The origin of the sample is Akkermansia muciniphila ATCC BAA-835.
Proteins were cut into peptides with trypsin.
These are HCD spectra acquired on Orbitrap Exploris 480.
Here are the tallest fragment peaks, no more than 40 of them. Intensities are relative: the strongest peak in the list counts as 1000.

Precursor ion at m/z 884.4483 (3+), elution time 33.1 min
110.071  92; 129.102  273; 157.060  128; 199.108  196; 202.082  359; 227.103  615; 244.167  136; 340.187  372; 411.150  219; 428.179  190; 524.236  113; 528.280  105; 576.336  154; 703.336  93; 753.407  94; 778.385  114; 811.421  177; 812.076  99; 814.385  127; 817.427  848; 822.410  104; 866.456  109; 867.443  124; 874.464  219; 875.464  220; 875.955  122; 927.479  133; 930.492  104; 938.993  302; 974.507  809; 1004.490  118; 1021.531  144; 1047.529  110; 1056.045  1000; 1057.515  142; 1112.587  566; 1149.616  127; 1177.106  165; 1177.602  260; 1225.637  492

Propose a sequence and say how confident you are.
SNPELYAEIEEQVKAKMDEKTAK
Certainty: 99%

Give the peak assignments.
129.102 → y1-H2O
199.108 → int. PE-CO
202.082 → b2
227.103 → int. PE
340.187 → int. PEL
411.150 → b4-NH3
428.179 → b4
524.236 → b5-NH3
576.336 → y5
703.336 → int. PELYAE
753.407 → y13^2
817.427 → y21^3
822.410 → y7
874.464 → y15^2
930.492 → y16-NH3^2
938.993 → y16^2
974.507 → y17^2
1021.531 → y9
1047.529 → y18-NH3^2
1056.045 → y18^2
1112.587 → y19^2
1149.616 → y10
1177.106 → y20^2
1177.602 → y20^2 iso1
1225.637 → y21^2